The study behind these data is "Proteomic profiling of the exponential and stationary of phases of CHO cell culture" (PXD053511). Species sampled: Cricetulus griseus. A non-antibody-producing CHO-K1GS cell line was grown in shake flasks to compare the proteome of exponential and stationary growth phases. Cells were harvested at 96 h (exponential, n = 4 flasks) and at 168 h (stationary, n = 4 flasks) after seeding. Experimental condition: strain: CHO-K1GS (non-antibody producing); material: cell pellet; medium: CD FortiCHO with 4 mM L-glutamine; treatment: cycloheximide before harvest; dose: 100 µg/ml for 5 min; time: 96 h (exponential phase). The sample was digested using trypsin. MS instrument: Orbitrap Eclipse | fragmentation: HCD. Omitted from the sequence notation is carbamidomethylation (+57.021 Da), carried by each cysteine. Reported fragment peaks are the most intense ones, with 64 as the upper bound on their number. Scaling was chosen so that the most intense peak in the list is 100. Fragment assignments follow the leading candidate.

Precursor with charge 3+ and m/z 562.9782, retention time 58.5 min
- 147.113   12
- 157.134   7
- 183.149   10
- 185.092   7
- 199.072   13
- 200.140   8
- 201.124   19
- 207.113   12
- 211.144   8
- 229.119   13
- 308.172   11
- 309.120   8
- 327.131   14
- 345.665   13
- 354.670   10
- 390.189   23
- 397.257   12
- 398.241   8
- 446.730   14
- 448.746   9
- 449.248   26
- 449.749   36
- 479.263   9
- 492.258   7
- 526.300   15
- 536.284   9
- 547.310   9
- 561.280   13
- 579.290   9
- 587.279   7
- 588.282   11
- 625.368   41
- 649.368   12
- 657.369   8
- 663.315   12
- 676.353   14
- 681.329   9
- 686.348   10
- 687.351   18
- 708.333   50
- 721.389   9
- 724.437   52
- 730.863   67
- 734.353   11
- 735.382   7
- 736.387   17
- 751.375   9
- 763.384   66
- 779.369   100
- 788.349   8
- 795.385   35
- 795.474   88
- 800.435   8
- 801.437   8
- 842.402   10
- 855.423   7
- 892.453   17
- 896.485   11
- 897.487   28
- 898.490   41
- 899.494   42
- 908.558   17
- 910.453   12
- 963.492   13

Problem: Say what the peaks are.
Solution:
147.113 y1
183.149 int(LP-CO)
185.092 int(PS)
201.124 int(VE-CO)
211.144 int(LP)
229.119 int(VE)
308.172 b3
345.665 b7-H2O(2+)
354.670 b7(2+)
390.189 b8(2+)
397.257 y3
398.241 y7(2+)
446.730 b9(2+)
479.263 int(VEHI)
492.258 b5
526.300 y4
561.280 b6-H2O
579.290 b6
625.368 y5
708.333 b7
724.437 y6
751.375 a8
779.369 b8
795.474 y7
892.453 b9
908.558 y8
963.492 b10

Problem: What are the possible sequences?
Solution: HGLPSSEAIAVVEHIK
Certainty: almost certain, 99%

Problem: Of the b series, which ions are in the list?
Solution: b3, b5, b6, b7, b8, b9 and b10.